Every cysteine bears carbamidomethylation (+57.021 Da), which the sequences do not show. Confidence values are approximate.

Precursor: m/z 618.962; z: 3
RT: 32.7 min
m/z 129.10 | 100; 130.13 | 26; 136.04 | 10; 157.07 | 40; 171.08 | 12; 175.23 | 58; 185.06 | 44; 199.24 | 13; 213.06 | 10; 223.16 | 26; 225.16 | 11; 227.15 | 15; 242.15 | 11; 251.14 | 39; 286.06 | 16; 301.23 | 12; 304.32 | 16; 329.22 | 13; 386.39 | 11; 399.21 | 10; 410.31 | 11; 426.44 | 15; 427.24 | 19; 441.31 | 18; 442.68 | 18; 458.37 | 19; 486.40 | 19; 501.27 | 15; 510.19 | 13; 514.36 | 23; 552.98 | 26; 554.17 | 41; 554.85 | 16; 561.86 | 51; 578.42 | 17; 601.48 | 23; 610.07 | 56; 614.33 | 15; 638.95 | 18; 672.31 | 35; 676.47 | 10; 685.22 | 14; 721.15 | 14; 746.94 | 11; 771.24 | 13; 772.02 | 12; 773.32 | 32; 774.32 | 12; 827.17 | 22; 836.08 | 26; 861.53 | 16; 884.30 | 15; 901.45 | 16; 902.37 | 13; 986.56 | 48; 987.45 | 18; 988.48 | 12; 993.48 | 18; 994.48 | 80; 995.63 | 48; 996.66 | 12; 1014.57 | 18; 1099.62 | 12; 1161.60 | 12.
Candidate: SPETAAHFLQTSASHDR (confidence 99%)
Modifications: none | Formula: C78H119N25O28 | Calculated mass: 1853.8656 Da | Explained intensity: 27% | Bonds covered: 11 of 16 | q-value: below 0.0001 | Species: Mycolicibacterium smegmatis
Fragment assignments: 157.07 -> a_2 or y_1-18, 175.23 -> y_1, 185.06 -> b_2, 410.31 -> y_3-17, 427.24 -> y_3, 486.40 -> b_5, 514.36 -> y_4, 672.31 -> y_6, 676.47 -> y_12-18(2+) or b_7-18, 721.15 -> y_13(2+), 773.32 -> y_7, 774.32 -> y_7 M+1, 836.08 -> y_15(2+), 901.45 -> y_8, 1014.57 -> y_9, 1161.60 -> y_10

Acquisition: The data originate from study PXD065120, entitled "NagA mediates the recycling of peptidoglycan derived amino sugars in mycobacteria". Organism of origin: Mycolicibacterium smegmatis. The sample: material: whole cells; medium: Middlebrook 7H9; time: mid-exponential phase (OD600 0.8); genotype: wild type. The protein sample was treated with trypsin for digestion. Instrument for these spectra: Orbitrap Fusion. The fragment scans are low resolution (about ±0.5 m/z).